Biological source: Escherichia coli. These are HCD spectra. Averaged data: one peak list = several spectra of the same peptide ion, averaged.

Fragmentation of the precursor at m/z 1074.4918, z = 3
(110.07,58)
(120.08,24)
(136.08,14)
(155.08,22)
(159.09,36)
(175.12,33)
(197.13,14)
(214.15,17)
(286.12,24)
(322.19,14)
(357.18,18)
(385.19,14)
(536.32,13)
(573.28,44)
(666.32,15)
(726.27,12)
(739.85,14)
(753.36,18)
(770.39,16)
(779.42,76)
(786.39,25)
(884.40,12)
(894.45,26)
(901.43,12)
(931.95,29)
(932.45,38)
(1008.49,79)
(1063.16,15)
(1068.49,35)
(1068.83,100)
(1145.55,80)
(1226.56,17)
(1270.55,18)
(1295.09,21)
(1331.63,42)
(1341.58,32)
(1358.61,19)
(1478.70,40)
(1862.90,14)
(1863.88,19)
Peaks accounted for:
y1	175.12
y2	322.19
y4	536.32
y6	779.42
y7	894.45
y8	1008.49
y9	1145.55
y9++	573.28
y10	1331.63
y10++	666.32
y11	1478.70
y11++	739.85
y15	1862.90
y15++	931.95
y20++	1226.56
y21++	1295.09
b3	357.18
b6	770.39
b7	901.43
b6-NH3	753.36
b7-NH3	884.40
b10-H2O	1270.55
b11-H2O	1341.58
a2	214.15
prec-H2O+++	1068.49
internal PG	155.08
internal PGM	286.12
internal PGMV	385.19
Imm-H	110.07
Imm-F	120.08
Imm-Y	136.08
Imm-W	159.09
y15++ 13C	932.45
prec-H2O+++ 13C	1068.83
y15 13C	1863.88
Sequence: QLDLYHMQ[+0.9840]EEAPGMVFWHNDGWTIFR
Assignment confidence: firm, 99%
Could also be: none
PTMs: deamidation on Q8 | Calculated mass: 3220.4535 Da | Residues whose order the peaks leave open: Q1-D3, L4-Y5, Q8-A11, P12-V15, G21-W22, T23-I24